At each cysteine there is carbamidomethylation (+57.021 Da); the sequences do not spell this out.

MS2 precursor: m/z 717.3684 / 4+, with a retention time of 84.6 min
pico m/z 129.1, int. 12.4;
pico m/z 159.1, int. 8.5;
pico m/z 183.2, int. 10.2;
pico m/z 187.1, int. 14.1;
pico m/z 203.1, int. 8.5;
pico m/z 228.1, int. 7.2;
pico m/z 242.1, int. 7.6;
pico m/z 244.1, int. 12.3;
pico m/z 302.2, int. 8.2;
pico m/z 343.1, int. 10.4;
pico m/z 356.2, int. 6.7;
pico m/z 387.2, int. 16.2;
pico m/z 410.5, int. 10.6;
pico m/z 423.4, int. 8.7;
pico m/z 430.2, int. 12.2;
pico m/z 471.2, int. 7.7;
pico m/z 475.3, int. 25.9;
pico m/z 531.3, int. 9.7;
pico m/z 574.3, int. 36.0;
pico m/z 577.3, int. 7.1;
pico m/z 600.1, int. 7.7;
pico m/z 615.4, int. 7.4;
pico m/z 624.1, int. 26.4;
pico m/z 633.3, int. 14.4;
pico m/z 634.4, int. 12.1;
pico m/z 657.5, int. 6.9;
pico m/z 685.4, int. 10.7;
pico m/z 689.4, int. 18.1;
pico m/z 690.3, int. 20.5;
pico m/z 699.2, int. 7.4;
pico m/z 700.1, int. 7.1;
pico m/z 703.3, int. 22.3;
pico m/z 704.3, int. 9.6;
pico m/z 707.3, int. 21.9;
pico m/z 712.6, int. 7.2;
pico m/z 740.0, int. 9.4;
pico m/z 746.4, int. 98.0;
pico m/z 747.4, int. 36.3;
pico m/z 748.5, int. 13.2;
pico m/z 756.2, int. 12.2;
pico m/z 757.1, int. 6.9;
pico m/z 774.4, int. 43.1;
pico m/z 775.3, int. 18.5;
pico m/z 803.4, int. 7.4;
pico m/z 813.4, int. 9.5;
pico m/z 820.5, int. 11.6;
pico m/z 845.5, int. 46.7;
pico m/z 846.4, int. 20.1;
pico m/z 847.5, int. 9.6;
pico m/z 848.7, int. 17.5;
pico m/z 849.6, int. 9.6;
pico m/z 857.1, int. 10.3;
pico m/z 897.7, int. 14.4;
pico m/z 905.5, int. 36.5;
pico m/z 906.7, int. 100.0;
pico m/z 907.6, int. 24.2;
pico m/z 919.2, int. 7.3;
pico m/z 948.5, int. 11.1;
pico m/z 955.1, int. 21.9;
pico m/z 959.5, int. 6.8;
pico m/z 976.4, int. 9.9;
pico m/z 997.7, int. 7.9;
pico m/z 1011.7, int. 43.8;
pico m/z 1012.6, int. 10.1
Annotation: y_4 475.3, y_5 574.3, y_6 689.4, y_7 746.4, y_8 845.5, y_8 2+ 423.4, b_2 187.1, b_3 302.2, b_6 633.3, b_17 2+ 906.7, b_18 2+ 955.1, b_19 2+ 1011.7, y_1-H2O 129.1, b_6-H2O 615.4, a_2 159.1, a_4 or y_3-NH3 387.2, y_7 isotope 747.4, y_8 isotope 846.4
Putative IDs:
#1 VSDLAFHDELAGKLAEDPLVGDVAQEK (high)
PTMs: none; Molecular formula: C126H200N32O44; Precursor mass error: +1.7 ppm; Share of listed intensity explained: 48%; Measured neutral mass: 2865.444 Da; Order not shown by the fragments: V1-S2, L4-F6, H7-D17, A24-K27

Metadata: Organisms in this study: Rhizobium sp. Leaf68 and Sphingomonas sp. Leaf257. Enzymatic digestion was performed using trypsin. For these measurements the instrument was Orbitrap Fusion and fragmentation was done by HCD. Low-resolution MS/MS; allow 0.5 m/z on fragment masses.